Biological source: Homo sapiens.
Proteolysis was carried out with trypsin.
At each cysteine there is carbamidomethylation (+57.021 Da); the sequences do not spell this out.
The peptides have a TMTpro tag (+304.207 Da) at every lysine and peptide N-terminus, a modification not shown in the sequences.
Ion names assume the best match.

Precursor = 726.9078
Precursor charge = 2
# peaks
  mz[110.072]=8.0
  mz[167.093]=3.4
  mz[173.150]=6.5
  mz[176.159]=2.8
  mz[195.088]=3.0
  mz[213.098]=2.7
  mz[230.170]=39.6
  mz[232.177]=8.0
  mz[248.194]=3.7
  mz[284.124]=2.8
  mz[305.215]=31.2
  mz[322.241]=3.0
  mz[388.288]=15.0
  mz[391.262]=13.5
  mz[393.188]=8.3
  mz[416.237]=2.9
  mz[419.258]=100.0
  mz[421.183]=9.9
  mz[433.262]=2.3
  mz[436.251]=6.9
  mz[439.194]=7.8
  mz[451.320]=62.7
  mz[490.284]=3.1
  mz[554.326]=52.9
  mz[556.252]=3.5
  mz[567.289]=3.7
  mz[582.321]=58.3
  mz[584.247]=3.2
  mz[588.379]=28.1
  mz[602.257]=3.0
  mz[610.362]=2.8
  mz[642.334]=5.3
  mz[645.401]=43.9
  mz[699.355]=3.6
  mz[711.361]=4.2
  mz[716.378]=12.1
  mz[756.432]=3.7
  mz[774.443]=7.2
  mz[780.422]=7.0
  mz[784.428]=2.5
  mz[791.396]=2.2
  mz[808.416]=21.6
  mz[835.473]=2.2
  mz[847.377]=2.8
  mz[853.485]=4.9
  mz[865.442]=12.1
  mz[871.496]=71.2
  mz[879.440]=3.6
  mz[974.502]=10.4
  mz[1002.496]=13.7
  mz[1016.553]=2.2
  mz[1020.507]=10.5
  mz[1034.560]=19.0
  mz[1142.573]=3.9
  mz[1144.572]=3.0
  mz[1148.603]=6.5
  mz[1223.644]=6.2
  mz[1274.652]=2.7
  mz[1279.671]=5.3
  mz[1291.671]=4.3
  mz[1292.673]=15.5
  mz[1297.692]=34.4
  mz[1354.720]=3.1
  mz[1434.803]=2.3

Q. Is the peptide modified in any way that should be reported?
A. No, nothing to report.

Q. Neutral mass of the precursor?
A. 1451.801 Da, obtained as 2 × (m/z − 1.00728).

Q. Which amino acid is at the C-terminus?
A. K, lysine.

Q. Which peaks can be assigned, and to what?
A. 110.072 [H immonium] | 167.093 [internal GH-CO] | 195.088 [internal GH] | 284.124 [internal PEG] | 305.215 [whole tag] | 391.262 [a1] | 419.258 [b1] | 421.183 [internal PEGH] | 436.251 [y5++] | 451.320 [y1] | 554.326 [a2] | 582.321 [b2] | 588.379 [y2] | 645.401 [y3] | 756.432 [y4-H2O] | 774.443 [y4] | 780.422 [a4] | 791.396 [b4-NH3] | 808.416 [b4] | 853.485 [y5-H2O] | 865.442 [b5] | 871.496 [y5] | 974.502 [a6] | 1002.496 [b6] | 1016.553 [y6-H2O] | 1034.560 [y6]

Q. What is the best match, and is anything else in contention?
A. NYPEGHK 99%